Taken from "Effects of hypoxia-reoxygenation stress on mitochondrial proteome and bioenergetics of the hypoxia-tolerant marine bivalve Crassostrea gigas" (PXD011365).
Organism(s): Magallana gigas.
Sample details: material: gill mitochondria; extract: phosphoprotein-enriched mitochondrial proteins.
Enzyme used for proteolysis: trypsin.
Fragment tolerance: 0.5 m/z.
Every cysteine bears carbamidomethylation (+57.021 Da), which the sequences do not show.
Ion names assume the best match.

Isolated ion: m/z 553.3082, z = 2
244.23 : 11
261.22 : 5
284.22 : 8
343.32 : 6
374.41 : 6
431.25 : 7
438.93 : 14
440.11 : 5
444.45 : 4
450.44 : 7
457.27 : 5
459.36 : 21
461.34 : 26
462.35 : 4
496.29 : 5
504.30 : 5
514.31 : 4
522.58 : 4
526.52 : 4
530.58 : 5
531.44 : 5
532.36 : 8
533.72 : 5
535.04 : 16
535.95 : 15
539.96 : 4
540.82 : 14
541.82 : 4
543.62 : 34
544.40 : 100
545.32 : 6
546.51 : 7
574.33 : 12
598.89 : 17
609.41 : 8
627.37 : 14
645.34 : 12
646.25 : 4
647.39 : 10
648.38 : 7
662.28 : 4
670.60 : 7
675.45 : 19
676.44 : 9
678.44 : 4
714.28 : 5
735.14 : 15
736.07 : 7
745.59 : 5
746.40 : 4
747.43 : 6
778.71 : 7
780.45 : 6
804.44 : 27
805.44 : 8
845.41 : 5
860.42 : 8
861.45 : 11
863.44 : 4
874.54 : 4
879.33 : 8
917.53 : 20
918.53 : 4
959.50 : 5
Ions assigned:
| m/z | ion |
|---|---|
| 261.22 | y_2 +NK |
| 461.34 | y_4 +SL |
| 574.33 | y_5 +L |
| 675.45 | y_6 +T |
| 804.44 | y_7 +E |
| 917.53 | y_8 +I |
| 459.36 | y_8²⁺ |
| 431.25 | b_4 |
| 532.36 | b_5 +T |
| 645.34 | b_6 +L |
| 845.41 | b_8 +SL |
| 959.50 | b_9 +N |
| 244.23 | y_2-NH3 |
| 284.22 | b_3-H2O |
| 514.31 | b_5-H2O |
| 627.37 | b_6-H2O |
| 714.28 | b_7-H2O |
| 504.30 | a_5 |
| 544.40 | prec-H2O²⁺ |
| 462.35 | y_4 isotope |
| 646.25 | b_6 isotope |
| 676.44 | y_6 isotope |
| 805.44 | y_7 isotope |
| 918.53 | y_8 isotope |
Candidates:
1. STIETLSLNK | 0.99
Monoisotopic mass: 1104.6027 Da
Cleavages seen: 7 of 9
Measured neutral mass: 1104.602 Da
Order taken from the database: S1-T2, S7-L8